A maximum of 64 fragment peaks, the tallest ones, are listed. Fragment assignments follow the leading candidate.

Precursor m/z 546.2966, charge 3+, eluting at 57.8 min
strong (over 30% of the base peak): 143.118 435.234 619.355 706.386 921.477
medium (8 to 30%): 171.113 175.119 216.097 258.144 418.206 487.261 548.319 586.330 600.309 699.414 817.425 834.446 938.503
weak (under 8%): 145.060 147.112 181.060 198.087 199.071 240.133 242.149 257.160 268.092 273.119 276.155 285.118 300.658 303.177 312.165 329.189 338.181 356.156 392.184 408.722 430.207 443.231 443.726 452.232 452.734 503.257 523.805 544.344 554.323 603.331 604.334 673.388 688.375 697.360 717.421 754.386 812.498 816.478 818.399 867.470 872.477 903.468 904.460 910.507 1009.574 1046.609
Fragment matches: 175.119 y(1); 303.177 y(2); 503.257 y(4); 600.309 y(5); 300.658 y(5)²⁺; 145.060 b(2); 430.207 b(4); 697.360 b(7); 754.386 b(8); 867.470 b(9); 938.503 b(10); 603.331 b(13)²⁺; 673.388 y(13)-H2O²⁺; 921.477 b(10)-NH3; 910.507 a(10)
Proposed sequence: SGERPLGGLAVPAEQR - 99%
Error: -0.8 ppm
Matched intensity: 19%
Backbone bonds with an ion: 11 of 15
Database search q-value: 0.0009
From protein: Terminal nucleotidyltransferase 4B (Tent4b, A0ABK0LJG4)
Organism: Rattus norvegicus
Precursor neutral mass: 1635.868 Da
Order taken from the database: S1-G2, E3-R4, P5-G7

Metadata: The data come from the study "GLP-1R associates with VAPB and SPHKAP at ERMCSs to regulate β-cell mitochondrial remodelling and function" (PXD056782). Sample from Rattus norvegicus. Conditions of this sample: material: beta cell line (insulinoma cells); extract: anti-FLAG co-immunoprecipitate, on-bead tryptic digest. Proteins were proteolysed with trypsin. Fragmentation: HCD; instrument: Q Exactive.